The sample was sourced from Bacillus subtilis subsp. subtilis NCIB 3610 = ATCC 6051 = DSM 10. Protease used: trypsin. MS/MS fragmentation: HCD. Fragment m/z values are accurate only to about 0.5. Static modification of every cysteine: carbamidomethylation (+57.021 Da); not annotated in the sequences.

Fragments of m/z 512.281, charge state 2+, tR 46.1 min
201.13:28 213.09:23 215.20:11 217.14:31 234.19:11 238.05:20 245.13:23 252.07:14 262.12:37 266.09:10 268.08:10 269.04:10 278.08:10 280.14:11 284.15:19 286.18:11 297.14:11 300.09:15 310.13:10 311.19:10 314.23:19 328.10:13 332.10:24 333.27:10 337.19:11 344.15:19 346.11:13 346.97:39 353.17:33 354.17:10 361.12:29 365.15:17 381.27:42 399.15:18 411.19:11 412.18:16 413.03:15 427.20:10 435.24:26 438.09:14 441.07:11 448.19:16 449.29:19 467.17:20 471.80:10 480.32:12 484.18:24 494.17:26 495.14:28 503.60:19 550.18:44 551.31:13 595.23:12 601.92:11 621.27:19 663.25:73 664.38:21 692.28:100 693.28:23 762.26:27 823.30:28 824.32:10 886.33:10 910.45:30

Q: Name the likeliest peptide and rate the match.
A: LSMPFTLSK
How sure: 0.99

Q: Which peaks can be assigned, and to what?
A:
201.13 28 b2
213.09 23 n/a
215.20 11 n/a
217.14 31 n/a
234.19 11 y2
238.05 20 n/a
245.13 23 n/a
252.07 14 n/a
262.12 37 n/a
266.09 10 n/a
268.08 10 n/a
269.04 10 n/a
278.08 10 n/a
280.14 11 n/a
284.15 19 n/a
286.18 11 n/a
297.14 11 n/a
300.09 15 n/a
310.13 10 n/a
311.19 10 n/a
314.23 19 n/a
328.10 13 n/a
332.10 24 b3
333.27 10 n/a
337.19 11 n/a
344.15 19 n/a
346.11 13 n/a
346.97 39 y3 or y6²⁺
353.17 33 n/a
354.17 10 n/a
361.12 29 n/a
365.15 17 n/a
381.27 42 n/a
399.15 18 n/a
411.19 11 b4-H2O
412.18 16 n/a
413.03 15 n/a
427.20 10 n/a
435.24 26 n/a
438.09 14 n/a
441.07 11 n/a
448.19 16 y4
449.29 19 n/a
467.17 20 n/a
471.80 10 n/a
480.32 12 n/a
484.18 24 n/a
494.17 26 n/a
495.14 28 n/a
503.60 19 n/a
550.18 44 n/a
551.31 13 n/a
595.23 12 y5
601.92 11 n/a
621.27 19 n/a
663.25 73 n/a
664.38 21 n/a
692.28 100 y6
693.28 23 y6+i
762.26 27 n/a
823.30 28 y7
824.32 10 y7+i
886.33 10 n/a
910.45 30 y8

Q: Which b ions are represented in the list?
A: b2 and b3.